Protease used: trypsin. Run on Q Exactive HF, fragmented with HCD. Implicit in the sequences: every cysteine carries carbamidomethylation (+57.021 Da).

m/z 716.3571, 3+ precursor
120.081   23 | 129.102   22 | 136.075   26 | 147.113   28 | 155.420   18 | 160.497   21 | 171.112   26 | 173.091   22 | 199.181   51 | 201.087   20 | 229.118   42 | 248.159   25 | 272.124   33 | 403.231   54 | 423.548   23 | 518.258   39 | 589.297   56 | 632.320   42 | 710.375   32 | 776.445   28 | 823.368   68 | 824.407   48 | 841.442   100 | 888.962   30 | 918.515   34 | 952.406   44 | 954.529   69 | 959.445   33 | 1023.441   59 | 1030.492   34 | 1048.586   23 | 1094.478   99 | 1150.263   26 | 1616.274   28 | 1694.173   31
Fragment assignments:
b8: 841.44
y11: 1094.48
b9: 954.53
y8: 823.37
y10: 1023.44
y6: 589.30
y4: 403.23
a2: 199.18
b8-NH3: 824.41
y9: 952.41
y5: 518.26
y10-CH4SO: 959.45
internal-AAE: 272.12
b7-NH3: 710.38
y1: 147.11
internal-GL: 171.11
internal-AE-CO: 173.09
y1-H2O: 129.10
internal-AE: 201.09
Best match: ILNESGLNIVAAESM(ox)ADGAQK
Match probability: 99%
Elemental formula: C89H151N25O34S; Calculated mass: 2146.0576 Da; Precursor error: -3.8 ppm; Matched intensity: 67%; Backbone bonds with an ion: 10 of 20; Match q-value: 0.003; Measured neutral mass: 2146.049 Da